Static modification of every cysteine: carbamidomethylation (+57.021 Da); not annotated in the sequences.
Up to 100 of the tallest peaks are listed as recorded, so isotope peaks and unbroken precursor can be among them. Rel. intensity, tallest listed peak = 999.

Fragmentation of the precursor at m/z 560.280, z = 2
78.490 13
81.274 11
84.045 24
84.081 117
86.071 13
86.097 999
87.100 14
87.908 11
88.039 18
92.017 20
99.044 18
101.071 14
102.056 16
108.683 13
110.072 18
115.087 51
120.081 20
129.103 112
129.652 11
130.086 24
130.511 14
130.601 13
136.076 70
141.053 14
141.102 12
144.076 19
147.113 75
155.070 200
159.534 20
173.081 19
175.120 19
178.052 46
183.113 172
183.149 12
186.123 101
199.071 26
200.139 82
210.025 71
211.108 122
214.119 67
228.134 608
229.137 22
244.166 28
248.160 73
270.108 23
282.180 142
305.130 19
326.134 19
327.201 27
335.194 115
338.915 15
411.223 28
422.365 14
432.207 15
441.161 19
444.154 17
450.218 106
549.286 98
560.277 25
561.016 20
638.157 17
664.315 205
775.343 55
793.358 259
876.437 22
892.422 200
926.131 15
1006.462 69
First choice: LNVEDVDSTK, probability 99%
Elemental formula: C46H78N12O20
Calculated monoisotopic mass: 1118.5455 Da
Cleavages seen: 9 of 9
Source protein: Secretogranin-3 (SCG3, Q8WXD2)
Protein's organism: Homo sapiens
Precursor neutral mass: 1118.545 Da
Stretches of unproven order: none
Peak assignments: imm. E-H2O = 84.05 | imm. K-NH3 = 84.08 | imm. L/I = 86.10 | imm. L/I 13C = 87.10 | imm. D = 88.04 | imm. E = 102.06 | y1-H2O = 129.10 | y1-NH3 = 130.09 | y1 = 147.11 | int NV-CO = 186.12 | a2 = 200.14 | b2-NH3 = 211.11 | int NV = 214.12 | b2 = 228.13 | b2 13C = 229.14 | y2 = 248.16 | b3 = 327.20 | y3 = 335.19 | y4-H2O = 432.21 | y4 = 450.22 | y5 = 549.29 | precursor++ = 560.28 | y6 = 664.32 | y7-H2O = 775.34 | y7 = 793.36 | y8 = 892.42 | y9 = 1006.46

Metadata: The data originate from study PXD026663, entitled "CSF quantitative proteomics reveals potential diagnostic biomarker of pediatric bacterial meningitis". The sample was prepared from Homo sapiens. Conditions of this sample: material: cerebrospinal fluid. Proteolysis: trypsin. What were the spectra measured on? Q Exactive. Peaks come from MaxQuant's processed lists, in which most multiply charged fragments are given as 1+.